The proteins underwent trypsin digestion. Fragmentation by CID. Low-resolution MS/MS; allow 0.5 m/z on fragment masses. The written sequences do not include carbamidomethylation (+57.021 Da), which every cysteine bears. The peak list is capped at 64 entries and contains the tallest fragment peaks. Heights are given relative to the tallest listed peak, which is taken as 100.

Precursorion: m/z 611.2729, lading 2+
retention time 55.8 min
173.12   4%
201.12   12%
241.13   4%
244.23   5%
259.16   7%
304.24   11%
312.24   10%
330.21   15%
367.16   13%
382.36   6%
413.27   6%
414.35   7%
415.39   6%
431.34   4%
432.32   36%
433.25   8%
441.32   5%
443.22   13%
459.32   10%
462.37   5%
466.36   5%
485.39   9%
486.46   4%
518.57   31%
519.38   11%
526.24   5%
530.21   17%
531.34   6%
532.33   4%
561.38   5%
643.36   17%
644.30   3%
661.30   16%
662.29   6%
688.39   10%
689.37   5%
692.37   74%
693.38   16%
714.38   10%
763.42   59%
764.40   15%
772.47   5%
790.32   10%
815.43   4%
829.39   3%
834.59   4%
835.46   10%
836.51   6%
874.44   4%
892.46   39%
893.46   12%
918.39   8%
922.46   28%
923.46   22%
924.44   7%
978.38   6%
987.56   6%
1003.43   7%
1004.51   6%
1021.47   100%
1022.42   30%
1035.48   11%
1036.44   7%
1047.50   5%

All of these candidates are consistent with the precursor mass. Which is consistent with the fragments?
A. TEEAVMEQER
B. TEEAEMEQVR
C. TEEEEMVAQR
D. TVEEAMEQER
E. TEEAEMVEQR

Answer: D

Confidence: 99%
Labelled peaks: a2 = 173.12; b2 = 201.12; y2 = 304.24; b3-H2O = 312.24; b3 = 330.21; y6++ = 382.36; y3-H2O = 414.35; a4 = 431.34; y3 = 432.32; y3 13C = 433.25; b4-H2O = 441.32; b4 = 459.32; b5 = 530.21; b5 13C = 531.34; y4 = 561.38; b6-H2O = 643.36; b6-H2O 13C = 644.30; b6 = 661.30; b6 13C = 662.29; y5 = 692.37; y5 13C = 693.38; y6 = 763.42; y6 13C = 764.40; b7-H2O = 772.47; b7 = 790.32; y7-H2O = 874.44; y7 = 892.46; y7 13C = 893.46; b8 = 918.39; y8-H2O = 1003.43; y8 = 1021.47; y8 13C = 1022.42; b9 = 1047.50